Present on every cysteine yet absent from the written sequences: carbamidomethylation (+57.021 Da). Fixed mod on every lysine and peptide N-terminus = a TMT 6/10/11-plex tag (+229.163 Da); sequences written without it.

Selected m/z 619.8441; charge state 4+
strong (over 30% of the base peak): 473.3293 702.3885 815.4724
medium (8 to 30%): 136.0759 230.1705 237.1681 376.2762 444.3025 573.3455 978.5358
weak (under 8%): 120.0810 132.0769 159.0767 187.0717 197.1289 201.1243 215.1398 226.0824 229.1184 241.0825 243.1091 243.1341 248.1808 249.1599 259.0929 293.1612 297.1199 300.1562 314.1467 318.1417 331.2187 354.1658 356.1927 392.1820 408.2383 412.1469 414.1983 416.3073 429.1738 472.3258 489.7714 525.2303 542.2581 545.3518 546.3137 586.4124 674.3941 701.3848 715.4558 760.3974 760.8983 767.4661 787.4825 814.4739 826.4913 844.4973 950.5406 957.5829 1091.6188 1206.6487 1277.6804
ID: TLEELYLDANQIEELPK, confident, 99%
Error: -1.7 ppm | Bond coverage: 15 of 16 | Order not shown by the fragments: N10-Q11
Matched peaks:
136.0759,Y immonium
159.0767,int DA-28
187.0717,int DA
201.1243,int LD-28
215.1398,int LE-28
229.1184,int LD
230.1705,whole tag
237.1681,y2(2+)
241.0825,int EE-18
243.1091,int NQ
243.1341,int LE
259.0929,int EE
300.1562,int LDA
314.1467,int ANQ
331.2187,b1
356.1927,int NQI
376.2762,y1
392.1820,int YLD
414.1983,int LDAN
416.3073,a2
429.1738,int DANQ
444.3025,b2
473.3293,y2
545.3518,a3
573.3455,b3
586.4124,y3
674.3941,a4
702.3885,b4
715.4558,y4
787.4825,a5
815.4724,b5
826.4913,y5-18
844.4973,y5
950.5406,a6
957.5829,y6
978.5358,b6
1091.6188,b7
1206.6487,b8
1277.6804,b9

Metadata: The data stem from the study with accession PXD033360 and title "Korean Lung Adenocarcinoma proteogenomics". Taxonomy: Homo sapiens. Sample conditions: material: lung tissue; clinical group: never-smoker lung adenocarcinoma without EGFR or ALK alteration; extract: tryptic peptides, high-pH reversed-phase fraction, global proteome; fraction: 5. The protein sample was treated with trypsin for digestion. These are HCD spectra acquired on Q Exactive.